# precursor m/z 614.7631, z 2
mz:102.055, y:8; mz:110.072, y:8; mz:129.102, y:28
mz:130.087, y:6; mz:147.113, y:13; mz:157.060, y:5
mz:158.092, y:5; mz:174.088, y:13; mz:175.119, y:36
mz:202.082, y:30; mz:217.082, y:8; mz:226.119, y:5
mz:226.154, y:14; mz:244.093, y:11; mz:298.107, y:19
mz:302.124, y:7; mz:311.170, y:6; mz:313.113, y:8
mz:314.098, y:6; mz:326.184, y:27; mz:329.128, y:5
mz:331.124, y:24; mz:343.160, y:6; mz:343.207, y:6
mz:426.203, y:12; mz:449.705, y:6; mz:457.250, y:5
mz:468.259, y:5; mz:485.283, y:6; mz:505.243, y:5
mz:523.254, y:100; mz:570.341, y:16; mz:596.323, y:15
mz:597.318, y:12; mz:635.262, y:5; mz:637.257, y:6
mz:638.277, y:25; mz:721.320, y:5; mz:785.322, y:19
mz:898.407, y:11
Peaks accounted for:
147.113  y1 +K
298.107  y2 +C(triox)
426.203  y3 +K
523.254  y4 +P
638.277  y5 +D
785.322  y6 +M(ox)
898.407  y7 +L
449.705  y7²⁺
202.082  b2 +NS
331.124  b3 +E
129.102  y1-H2O
130.087  y1-NH3
505.243  y4-H2O
721.320  y6-CH4SO
313.113  b3-H2O
314.098  b3-NH3
174.088  a2
217.082  SE internal
226.154  PK internal
102.055  E immonium
Candidates:
#1 NSELM(ox)DPKC(triox)K (fairly high)
Mods: oxidation on M5 and trioxidation on C9
Calculated mass: 1227.5111 Da
Precursor error: +0.4 ppm
Share of listed intensity explained: 65%
Backbone bonds with an ion: 8 of 9

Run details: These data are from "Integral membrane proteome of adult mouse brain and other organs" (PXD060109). Derived from Mus musculus. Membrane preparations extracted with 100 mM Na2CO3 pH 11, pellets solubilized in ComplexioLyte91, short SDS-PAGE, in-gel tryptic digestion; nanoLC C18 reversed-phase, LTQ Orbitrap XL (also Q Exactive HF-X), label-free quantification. The sample: genotype: wild type; material: kidney; extract: integral membrane fraction (carbonate-extracted); time: adult. Peptides were produced with trypsin as the protease.